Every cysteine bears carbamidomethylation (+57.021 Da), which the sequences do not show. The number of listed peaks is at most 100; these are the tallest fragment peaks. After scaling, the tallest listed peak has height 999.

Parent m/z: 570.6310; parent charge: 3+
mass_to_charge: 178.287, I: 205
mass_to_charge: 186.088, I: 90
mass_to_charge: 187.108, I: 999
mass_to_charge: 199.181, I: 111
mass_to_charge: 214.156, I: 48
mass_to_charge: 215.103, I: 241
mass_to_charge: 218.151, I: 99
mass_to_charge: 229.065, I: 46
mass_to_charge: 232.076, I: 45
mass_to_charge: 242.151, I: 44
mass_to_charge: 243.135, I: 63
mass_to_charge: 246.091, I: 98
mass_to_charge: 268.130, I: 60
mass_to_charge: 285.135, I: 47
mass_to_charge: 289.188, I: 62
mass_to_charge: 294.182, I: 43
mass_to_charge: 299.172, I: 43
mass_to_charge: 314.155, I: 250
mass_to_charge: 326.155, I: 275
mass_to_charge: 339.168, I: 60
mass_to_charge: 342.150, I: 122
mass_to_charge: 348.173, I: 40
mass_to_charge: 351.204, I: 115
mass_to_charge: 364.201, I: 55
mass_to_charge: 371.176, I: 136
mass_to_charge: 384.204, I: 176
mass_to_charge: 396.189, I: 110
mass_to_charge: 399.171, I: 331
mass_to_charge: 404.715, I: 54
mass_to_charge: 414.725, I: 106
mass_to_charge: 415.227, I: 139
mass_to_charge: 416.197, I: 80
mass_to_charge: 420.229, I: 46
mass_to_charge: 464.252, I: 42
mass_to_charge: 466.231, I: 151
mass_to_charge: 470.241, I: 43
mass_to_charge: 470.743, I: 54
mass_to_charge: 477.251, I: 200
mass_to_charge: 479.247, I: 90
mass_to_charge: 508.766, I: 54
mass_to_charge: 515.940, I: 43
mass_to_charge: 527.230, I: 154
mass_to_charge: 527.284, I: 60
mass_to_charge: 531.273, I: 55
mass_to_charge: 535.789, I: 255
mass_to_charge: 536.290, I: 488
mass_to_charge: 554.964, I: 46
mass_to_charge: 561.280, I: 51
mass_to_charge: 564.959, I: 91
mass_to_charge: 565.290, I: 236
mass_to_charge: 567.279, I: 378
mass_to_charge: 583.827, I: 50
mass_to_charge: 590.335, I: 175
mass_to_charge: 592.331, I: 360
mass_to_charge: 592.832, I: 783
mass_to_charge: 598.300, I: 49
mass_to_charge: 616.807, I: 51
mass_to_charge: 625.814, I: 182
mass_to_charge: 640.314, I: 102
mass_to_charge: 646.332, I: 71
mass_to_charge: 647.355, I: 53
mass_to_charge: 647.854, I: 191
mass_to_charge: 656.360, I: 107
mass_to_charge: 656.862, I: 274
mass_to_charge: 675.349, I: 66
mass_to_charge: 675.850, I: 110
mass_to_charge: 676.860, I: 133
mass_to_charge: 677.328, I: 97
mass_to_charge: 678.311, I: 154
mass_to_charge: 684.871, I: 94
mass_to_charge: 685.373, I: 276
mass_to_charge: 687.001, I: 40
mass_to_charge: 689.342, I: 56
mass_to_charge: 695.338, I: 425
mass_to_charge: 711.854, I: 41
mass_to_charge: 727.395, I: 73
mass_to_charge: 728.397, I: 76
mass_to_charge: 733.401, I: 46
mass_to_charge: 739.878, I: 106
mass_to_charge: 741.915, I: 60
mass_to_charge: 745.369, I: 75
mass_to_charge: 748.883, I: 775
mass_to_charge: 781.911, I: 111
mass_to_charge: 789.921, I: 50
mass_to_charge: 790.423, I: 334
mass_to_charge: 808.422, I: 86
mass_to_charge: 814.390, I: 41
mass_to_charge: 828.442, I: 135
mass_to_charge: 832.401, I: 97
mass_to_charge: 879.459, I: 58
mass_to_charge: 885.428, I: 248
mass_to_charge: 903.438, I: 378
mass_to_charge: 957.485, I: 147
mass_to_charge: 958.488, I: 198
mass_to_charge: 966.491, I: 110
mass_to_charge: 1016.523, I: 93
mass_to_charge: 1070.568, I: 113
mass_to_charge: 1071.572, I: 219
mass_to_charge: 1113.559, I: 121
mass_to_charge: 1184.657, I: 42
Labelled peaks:
218.151	y2
229.065	b2
268.130	N[-17.0265]IG internal
289.188	y3
299.172	IGQ internal
314.155	a3
342.150	b3
364.201	y7++
371.176	a4
396.189	N[-17.0265]IGQ internal
399.171	b4
414.725	y8++
420.229	y4
470.241	y9-H2O++
477.251	y5
479.247	y9++
527.230	b5
535.789	y10++
564.959	p-NH3+++
590.335	y6
592.331	y11++
640.314	b6
647.355	y12-H2O++
647.854	y12-NH3++
656.360	y12++
684.871	y13++
727.395	y7
789.921	y15++
828.442	y8
957.485	y9
1070.568	y10
Best match: MN[-17.0265]IGQILETHLGMAAK
Certainty: 0.60
Observed mass: 1708.871 Da

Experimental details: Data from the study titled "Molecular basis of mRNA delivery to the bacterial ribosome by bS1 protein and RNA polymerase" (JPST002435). Sample origin: Escherichia coli. Sample conditions: fraction: peptide SEC fraction 10. Digestion enzyme: trypsin. These are HCD spectra acquired on Orbitrap Fusion Lumos.